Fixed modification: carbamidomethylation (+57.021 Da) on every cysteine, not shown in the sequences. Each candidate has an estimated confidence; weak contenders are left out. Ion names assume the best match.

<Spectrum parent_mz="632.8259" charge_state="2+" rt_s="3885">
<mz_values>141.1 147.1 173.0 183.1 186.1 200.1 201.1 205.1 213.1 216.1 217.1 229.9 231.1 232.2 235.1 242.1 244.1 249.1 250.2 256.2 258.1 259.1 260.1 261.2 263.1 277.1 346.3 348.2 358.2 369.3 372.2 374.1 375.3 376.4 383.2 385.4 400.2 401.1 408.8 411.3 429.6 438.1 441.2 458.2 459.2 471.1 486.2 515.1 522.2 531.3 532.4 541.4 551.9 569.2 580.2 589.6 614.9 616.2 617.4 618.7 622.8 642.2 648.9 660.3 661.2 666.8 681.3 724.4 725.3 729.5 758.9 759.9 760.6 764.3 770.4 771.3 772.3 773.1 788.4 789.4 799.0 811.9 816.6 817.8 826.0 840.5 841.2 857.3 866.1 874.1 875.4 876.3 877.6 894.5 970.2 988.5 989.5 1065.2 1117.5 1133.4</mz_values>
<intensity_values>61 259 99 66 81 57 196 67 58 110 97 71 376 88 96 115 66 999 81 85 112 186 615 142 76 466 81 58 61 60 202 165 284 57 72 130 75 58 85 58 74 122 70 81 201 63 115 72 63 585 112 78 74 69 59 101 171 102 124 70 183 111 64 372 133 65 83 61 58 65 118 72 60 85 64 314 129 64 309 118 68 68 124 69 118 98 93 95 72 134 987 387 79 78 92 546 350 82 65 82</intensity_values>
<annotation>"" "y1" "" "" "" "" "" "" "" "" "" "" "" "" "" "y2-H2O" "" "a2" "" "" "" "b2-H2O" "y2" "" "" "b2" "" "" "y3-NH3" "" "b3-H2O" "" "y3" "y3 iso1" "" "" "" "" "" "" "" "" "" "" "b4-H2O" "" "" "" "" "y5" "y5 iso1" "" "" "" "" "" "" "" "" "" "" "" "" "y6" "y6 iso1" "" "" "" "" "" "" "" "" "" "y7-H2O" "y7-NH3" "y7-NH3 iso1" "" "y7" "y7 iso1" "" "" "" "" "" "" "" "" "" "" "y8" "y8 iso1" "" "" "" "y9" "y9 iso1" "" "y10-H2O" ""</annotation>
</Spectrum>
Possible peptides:
- EFLSQEGVDLK (0.99)
Chemical formula: C56H89N13O20; Intensity explained: 54%; Backbone bonds with an ion: 8 of 10; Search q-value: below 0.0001; From protein: Chaperone protein DnaK (dnaK, D6GR87); Location: 215-225; Organism: Filifactor alocis; Neutral mass: 1263.637 Da; Residues whose order the peaks leave open: E1-F2, G7-V8

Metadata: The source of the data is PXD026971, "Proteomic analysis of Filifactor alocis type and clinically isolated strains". Sample from Filifactor alocis. The enzyme used for digestion was trypsin. The instrument was Orbitrap Fusion, and the fragmentation method was HCD. MS2 resolution: low (0.5 m/z tolerance).